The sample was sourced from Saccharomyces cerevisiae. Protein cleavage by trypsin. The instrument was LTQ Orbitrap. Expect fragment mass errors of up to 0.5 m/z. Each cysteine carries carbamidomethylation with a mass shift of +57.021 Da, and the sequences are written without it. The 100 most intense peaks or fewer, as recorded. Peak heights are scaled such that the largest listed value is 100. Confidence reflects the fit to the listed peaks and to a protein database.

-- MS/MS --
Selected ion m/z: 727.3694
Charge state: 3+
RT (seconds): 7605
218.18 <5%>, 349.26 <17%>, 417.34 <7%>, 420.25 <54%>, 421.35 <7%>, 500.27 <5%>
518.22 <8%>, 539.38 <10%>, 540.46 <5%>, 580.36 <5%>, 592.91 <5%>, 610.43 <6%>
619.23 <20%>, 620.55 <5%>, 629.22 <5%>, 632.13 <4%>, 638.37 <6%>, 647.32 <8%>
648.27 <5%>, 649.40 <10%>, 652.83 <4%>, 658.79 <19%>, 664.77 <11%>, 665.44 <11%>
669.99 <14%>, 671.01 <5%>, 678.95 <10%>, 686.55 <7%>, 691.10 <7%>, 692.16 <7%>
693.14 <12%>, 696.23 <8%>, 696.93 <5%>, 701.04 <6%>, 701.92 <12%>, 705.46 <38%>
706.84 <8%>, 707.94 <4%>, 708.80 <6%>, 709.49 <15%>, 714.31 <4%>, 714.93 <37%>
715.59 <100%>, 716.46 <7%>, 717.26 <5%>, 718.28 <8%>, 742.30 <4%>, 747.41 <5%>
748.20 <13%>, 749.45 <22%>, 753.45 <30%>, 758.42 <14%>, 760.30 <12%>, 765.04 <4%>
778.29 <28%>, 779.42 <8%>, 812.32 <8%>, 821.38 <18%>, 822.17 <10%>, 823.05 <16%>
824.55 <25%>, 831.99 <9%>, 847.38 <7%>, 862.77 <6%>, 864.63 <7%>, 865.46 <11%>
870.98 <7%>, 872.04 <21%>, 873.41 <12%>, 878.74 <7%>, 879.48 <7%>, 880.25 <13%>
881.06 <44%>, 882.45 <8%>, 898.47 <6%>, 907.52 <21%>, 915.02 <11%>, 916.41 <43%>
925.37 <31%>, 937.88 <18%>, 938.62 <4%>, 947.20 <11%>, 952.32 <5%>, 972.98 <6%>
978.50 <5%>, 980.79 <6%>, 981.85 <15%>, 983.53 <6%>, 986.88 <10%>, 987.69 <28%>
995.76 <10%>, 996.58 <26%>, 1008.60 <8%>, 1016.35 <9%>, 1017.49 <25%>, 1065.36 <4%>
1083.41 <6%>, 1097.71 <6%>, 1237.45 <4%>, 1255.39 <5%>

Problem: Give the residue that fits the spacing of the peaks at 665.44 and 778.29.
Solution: The match is leucine or isoleucine (L/I): gap 112.85, residue mass 113.08.

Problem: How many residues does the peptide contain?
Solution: 21 amino acid residues.

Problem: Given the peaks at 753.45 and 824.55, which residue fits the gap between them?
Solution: That is a gap of 71.10, so it matches alanine (A) (residue mass 71.04).

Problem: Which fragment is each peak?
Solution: y5 (539.38); y6 +V (638.37); y7 +D (753.45); y8 +A (824.55); y9 +T (925.37); y11 +TA (1097.71); y13++ +SM (658.79); y14++ +S (701.92); y15++ +I (758.42); y16++ +F (831.99); y17++ +T (882.45); y18++ +E (947.20); b4 (417.34); b5 +T (518.22); b6 +F (665.44); b7 +I (778.29); b8 +S (865.46); b10 +SM (1083.41); b11++ +T (592.91); b13++ +AT (678.95); b16++ +ADV (821.38); y9-H2O (907.52); y13-H2O++ (649.40); y15-H2O++ (749.45); y16-H2O++ (823.05); y19-H2O++ (987.69); b5-H2O (500.27); b6-H2O (647.32); b13-H2O++ (669.99); b14-H2O++ (705.46); y10 or y19++ (996.58); y5 M+1 (540.46); b7 M+1 (779.42)

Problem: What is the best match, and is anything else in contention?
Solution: STVETFISSMTATADVLAMAK(+6.02) - near certain, 99%

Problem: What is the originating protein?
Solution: Cytochrome b-c1 complex subunit Rieske, mitochondrial (RIP1, P08067), residues 73 to 93.

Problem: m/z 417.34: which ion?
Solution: It is b4 at m/z 417.34: the first 4 residues (STVE), charge 1+.

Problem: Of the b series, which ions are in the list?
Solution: b4, b5, b6, b7, b8, b10, b11, b13 and b16.